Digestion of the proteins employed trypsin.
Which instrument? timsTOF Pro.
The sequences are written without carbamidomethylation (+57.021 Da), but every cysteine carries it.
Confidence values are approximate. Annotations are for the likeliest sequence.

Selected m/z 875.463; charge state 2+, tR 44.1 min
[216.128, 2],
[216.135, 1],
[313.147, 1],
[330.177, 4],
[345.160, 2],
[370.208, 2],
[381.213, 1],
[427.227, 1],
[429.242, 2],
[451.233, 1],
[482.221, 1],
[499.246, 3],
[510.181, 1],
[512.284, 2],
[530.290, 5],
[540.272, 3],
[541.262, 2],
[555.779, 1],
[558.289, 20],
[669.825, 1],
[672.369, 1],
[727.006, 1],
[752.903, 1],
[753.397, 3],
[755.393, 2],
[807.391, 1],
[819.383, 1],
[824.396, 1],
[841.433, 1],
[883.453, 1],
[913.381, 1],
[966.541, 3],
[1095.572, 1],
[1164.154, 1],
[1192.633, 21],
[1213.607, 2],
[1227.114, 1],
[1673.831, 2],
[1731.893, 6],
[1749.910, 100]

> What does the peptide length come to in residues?
Number of residues: 15.

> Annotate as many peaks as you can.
{"1749.91": "parent", "1192.63": "y10", "558.29": "b5", "530.29": "a5", "330.18": "b3", "540.27": "b5-H2O", "966.54": "y8", "429.24": "b4", "541.26": "b5-NH3", "216.14": "b2", "1095.57": "y9", "883.45": "b8", "555.78": "b10-NH3 2+", "313.15": "b3-NH3"}

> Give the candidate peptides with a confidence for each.
- SKNVEPEVLMESLFK (98%)